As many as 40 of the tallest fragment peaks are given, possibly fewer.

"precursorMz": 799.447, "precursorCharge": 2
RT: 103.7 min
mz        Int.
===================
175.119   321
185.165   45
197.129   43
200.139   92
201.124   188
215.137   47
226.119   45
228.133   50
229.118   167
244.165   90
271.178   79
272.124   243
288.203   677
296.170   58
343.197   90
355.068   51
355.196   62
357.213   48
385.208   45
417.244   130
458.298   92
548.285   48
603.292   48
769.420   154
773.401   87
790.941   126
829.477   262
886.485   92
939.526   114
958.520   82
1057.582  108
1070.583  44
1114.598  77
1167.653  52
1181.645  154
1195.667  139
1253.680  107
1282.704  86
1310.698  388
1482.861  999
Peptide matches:
1. DLVGRVEGLLEEIR 99%
Modified residues: none
Share of listed intensity explained: 73%
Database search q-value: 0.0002
From protein: Alanine--tRNA ligase (alaS, A0A0B6ATM3)
Residues: 729-742
Organism: Priestia megaterium
Observed mass: 1596.879 Da
Fragment assignments: 1482.861: y13; 288.203: y2; 1310.698: b12; 175.119: y1; 829.477: y7; 201.124: a2; 229.118: b2; 1181.645: b11; 769.420: b7; 417.244: y3; 790.941: parent-NH3 2+; 939.526: b9; 1057.582: y9; 1253.680: y11-NH3; 1282.704: a12; 958.520: y8; 271.178: y2-NH3; 357.213: a4; 385.208: b4

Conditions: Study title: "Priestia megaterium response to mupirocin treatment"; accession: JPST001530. The sample was sourced from Priestia megaterium NBRC 15308 = ATCC 14581. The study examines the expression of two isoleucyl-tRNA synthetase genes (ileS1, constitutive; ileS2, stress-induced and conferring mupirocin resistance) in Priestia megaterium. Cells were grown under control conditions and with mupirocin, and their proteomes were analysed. The sample: strain: NBRC 15308 (ATCC 14581). The protease used was trypsin. Instrument used: Q Exactive.